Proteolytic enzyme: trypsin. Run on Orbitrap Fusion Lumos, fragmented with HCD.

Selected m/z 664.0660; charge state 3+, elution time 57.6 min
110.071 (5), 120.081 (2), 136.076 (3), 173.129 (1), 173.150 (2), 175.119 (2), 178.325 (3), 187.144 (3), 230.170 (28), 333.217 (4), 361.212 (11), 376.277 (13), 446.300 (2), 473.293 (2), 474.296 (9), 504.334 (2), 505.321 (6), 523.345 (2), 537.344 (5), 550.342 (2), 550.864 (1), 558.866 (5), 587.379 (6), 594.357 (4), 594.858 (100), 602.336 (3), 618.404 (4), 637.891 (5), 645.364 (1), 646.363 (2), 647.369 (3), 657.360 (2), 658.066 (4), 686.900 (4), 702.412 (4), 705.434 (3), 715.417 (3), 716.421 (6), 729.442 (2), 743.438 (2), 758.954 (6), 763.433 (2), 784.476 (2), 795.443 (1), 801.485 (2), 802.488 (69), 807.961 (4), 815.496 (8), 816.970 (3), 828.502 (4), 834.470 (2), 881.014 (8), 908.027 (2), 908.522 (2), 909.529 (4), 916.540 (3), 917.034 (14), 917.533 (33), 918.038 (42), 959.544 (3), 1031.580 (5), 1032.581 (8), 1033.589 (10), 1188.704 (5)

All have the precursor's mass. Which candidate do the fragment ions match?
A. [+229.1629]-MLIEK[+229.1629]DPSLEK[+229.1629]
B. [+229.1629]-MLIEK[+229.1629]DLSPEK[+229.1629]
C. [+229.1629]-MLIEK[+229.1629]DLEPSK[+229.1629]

Result: A, [+229.1629]-MLIEK[+229.1629]DPSLEK[+229.1629]. Number of matched b and y ions: 19 for A, 16 for B and 14 for C.

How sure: 99%
Peak identities:
594.858 → b6^2
802.488 → y5
230.170 → whole tag
376.277 → y1
361.212 → b1
474.296 → b2
815.496 → y10^2
716.421 → b4
758.954 → y9^2
587.379 → b3
505.321 → y2
1188.704 → b6
637.891 → y7^2
537.344 → b5^2
702.412 → y8^2
618.404 → y3
333.217 → a1
686.900 → b8^2
658.066 → precursor-H2O^3
807.961 → b10^2
705.434 → y4
715.417 → internal IEK[+229.1629]D
602.336 → internal EK[+229.1629]D
784.476 → y5-H2O
473.293 → internal K[+229.1629]D
743.438 → b9^2
446.300 → a2